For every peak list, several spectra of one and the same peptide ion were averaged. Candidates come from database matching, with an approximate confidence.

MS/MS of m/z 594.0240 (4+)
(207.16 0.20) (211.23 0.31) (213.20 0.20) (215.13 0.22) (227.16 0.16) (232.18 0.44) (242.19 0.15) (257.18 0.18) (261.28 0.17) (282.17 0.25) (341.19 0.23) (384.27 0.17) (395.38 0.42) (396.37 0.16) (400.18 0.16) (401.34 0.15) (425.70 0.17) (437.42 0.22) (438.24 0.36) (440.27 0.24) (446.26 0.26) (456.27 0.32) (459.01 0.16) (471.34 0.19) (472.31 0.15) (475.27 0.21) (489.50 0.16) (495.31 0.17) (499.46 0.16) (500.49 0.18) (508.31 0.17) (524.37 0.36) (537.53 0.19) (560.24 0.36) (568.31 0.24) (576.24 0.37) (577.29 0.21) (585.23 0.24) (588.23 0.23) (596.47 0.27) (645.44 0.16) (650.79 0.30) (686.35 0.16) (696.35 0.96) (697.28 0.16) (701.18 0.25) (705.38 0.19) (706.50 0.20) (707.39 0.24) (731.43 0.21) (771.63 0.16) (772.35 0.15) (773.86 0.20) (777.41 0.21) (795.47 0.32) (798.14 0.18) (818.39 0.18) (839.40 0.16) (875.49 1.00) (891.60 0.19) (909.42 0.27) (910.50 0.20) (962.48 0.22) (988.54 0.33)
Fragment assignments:
mz,ion
232.18,y2
475.27,y5
576.24,y6
705.38,y7
909.42,y9
588.23,b6
215.13,y2-NH3
400.18,y4-H2O
Shortlist:
* TSDVNAAPGYQNFVGFETGAN(+0.98)GR - strong, 90%
PTMs: deamidation on N21 | Formula: C102H149N29O37 | Monoisotopic mass: 2372.0669 Da | Explained intensity: 13% | Backbone bonds with an ion: 6 of 22 | Protein's organism: Escherichia coli

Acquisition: Taxon: Escherichia coli. Peptide fragmentation: HCD. Low-resolution MS/MS; allow 0.5 m/z on fragment masses.